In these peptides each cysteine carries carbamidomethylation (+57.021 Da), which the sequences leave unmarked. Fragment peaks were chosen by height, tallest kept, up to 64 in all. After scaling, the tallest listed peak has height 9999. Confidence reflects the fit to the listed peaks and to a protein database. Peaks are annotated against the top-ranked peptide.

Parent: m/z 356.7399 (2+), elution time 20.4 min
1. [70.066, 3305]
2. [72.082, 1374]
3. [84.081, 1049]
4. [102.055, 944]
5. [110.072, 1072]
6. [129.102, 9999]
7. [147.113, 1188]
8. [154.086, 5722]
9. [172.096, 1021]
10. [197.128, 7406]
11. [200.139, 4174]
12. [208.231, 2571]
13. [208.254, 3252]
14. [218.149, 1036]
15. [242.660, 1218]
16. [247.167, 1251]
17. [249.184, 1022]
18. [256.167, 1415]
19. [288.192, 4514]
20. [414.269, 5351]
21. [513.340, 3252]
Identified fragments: imm P (70.07); imm V (72.08); imm K-NH3 (84.08); y1-H2O (129.10); y1 (147.11); b2 (200.14); y2 (218.15); y4 (414.27); y5 (513.34)
Suggested sequence: AKVPVAK
Reliability: 98%
Mods: none
Calculated monoisotopic mass: 711.4643 Da
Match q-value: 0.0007
From protein: Cation diffusion facilitator family transporter (RAM_41155, A0A9R0P5F8)
Taxon: Amycolatopsis mediterranei
Order taken from the database: A1-K2, P4-V5

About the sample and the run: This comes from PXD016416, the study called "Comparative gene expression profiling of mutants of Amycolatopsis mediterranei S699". The origin of the sample is Amycolatopsis mediterranei S699. Conditions of this sample: material: cells. Proteins were proteolysed with trypsin. Instrument used: Q Exactive.